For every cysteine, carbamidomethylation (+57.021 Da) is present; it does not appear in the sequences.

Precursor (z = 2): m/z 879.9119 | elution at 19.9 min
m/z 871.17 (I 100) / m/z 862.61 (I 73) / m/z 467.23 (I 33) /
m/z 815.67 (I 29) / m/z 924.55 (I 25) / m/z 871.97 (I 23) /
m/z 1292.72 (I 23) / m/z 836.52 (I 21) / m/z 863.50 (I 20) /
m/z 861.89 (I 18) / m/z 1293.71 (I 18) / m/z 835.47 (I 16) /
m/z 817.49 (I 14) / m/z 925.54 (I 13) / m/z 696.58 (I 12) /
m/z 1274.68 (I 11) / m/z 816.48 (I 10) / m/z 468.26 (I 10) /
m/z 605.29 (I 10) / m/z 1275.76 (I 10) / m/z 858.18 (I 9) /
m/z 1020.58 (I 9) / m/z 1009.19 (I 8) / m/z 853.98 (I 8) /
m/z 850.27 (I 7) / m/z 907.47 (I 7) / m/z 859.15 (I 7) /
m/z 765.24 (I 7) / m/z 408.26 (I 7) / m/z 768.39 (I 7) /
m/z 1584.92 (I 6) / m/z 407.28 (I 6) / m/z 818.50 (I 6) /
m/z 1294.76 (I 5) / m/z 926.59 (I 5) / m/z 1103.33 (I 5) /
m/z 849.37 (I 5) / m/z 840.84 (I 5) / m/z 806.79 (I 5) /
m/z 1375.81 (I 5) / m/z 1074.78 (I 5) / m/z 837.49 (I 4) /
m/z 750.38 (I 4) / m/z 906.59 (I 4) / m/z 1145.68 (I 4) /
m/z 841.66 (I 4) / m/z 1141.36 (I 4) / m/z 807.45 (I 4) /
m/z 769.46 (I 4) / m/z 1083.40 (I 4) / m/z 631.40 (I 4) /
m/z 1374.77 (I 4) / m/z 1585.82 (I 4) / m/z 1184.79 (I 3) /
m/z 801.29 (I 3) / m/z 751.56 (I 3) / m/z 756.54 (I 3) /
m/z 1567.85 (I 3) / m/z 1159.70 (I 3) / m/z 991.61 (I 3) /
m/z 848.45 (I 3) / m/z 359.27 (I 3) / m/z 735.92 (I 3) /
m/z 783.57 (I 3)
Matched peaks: 467.23 = y3 +YER, 768.39 = y5 +WD, 924.55 = y6 +R, 696.58 = y11^2+, 815.67 = y13^2+ +TH, 835.47 = b8, 991.61 = b9 +R, 1292.72 = b11 +WD, 1584.92 = b13 +YE, 750.38 = y5-18, 906.59 = y6-18, 907.47 = y6-17, 1374.77 = y11-17, 631.40 = b6-18, 817.49 = b8-18, 1159.70 = b10-18, 1274.68 = b11-18, 1567.85 = b13-17, 807.45 = a8, 871.17 = prec-18^2+, 468.26 = y3 13C, 769.46 = y5 13C, 818.50 = b8-18 13C, 925.54 = y6 13C, 1275.76 = b11-18 13C, 1293.71 = b11 13C, 1585.82 = b13 13C
Peptide matches:
  ETHPAIADRWDYER, probability 0.99
Chemical formula: C77H111N23O25 | Theoretical neutral mass: 1757.8121 Da | Precursor mass error: -1.6 ppm | Matched intensity: 53% | Cleavages seen: 6 of 13 | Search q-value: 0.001

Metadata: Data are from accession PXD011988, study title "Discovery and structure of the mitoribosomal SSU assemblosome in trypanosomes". Derived from Trypanosoma brucei brucei TREU927. The sample: strain: TREU927; material: affinity-purified mitoribosomal small subunit assembly intermediate. Digestion protease: trypsin. Acquisition was done on LTQ Orbitrap Elite. Expect fragment mass errors of up to 0.5 m/z.